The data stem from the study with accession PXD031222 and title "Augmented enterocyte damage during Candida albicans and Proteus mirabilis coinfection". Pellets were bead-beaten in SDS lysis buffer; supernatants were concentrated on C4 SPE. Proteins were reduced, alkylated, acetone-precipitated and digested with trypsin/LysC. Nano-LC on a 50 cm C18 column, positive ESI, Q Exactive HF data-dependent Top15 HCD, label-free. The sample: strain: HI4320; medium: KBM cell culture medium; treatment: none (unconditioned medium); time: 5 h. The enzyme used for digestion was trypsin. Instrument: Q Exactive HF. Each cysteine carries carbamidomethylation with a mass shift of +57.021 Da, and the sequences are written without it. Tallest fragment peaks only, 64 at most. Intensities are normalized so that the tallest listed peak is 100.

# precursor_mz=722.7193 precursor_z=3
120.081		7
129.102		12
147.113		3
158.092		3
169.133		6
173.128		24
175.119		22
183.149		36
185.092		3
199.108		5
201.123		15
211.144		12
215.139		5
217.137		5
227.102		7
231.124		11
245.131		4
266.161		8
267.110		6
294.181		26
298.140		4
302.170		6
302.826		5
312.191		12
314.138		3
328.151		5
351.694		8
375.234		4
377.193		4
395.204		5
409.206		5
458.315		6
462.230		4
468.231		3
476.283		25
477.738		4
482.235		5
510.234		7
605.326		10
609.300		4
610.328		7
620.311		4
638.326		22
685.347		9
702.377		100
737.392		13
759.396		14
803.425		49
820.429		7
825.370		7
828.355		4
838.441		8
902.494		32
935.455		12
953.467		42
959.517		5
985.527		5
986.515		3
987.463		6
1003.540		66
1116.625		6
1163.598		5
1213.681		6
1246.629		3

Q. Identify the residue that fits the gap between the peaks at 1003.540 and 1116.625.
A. The spacing of 113.085 matches leucine or isoleucine (L/I), whose residue mass is 113.084.

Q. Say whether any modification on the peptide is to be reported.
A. No, there is none to report.

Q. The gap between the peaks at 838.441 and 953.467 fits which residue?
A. The separation is 115.026, consistent with aspartate (D) at residue mass 115.027.

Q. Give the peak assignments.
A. 175.12 = y1 +R | 375.23 = y3 +SL | 476.28 = y4 +T | 605.33 = y5 +E | 702.38 = y6 +P | 351.69 = y6^2 | 803.43 = y7 +T | 902.49 = y8 +V | 1003.54 = y9 +T | 1116.63 = y10 +I | 1213.68 = y11 +P | 266.16 = b2 +KH | 395.20 = b3 +E | 482.24 = b4 +S | 638.33 = b6 +GV | 737.39 = b7 +V | 838.44 = b8 +T | 953.47 = b9 +D | 1163.60 = b11 +PI | 158.09 = y1-17 | 685.35 = y6-17 | 985.53 = y9-18 | 986.52 = y9-17 | 377.19 = b3-18 | 620.31 = b6-18 | 820.43 = b8-18 | 935.46 = b9-18 | 468.23 = b9-18^2 | 610.33 = a6 | 173.13 = int. VT-28 | 183.15 = int. PI-28 | 199.11 = int. TP | 201.12 = int. VT | 211.14 = int. PI | 215.14 = int. IT | 227.10 = int. PE | 267.11 = int. HE | 294.18 = int. PIT-18 | 302.17 = int. TVT | 312.19 = int. PIT | 328.15 = int. TPE

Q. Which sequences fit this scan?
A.
- KHESGVVTDPITVTPETSLR (prob. 0.99)

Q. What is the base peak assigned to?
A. m/z 702.377 is identified as y6, representing the last 6 residues (PETSLR), charge 1+.

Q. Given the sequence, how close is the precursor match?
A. The m/z should be 722.7182 in theory, so the error is +1.5 ppm.

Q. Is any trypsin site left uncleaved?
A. 1, C-terminal to K1.